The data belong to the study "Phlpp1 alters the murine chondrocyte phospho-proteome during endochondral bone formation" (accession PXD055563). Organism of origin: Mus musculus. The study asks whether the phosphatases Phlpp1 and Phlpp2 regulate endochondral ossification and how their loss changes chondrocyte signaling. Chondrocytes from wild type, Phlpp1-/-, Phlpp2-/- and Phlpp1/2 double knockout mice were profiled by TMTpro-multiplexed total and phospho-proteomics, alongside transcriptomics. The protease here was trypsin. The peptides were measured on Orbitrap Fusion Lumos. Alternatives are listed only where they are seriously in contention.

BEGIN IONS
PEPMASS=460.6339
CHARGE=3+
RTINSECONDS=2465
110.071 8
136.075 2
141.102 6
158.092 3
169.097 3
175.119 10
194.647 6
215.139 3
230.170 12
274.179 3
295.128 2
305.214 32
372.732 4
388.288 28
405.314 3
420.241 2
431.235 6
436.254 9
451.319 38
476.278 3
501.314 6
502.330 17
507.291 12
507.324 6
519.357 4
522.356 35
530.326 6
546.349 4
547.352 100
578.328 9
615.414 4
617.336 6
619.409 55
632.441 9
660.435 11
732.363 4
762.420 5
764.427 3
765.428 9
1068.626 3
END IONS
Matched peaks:
| m/z | ion |
|---|---|
| 141.102 | int(PA-CO) |
| 169.097 | int(PA) |
| 215.139 | int(IT) |
| 274.179 | b2++ |
| 305.214 | cleaved tag |
| 372.732 | b4-NH3++ |
| 405.314 | a1 |
| 451.319 | y1 |
| 519.357 | a2 |
| 522.356 | y2 |
| 530.326 | b2-NH3 |
| 547.352 | b2 |
| 619.409 | y3 |
| 632.441 | a3 |
| 660.435 | b3 |
Peptide call: K(+304.21)NITPAK(+304.21)
Estimated probability: 65%
Also possible: another sequence or form [35%]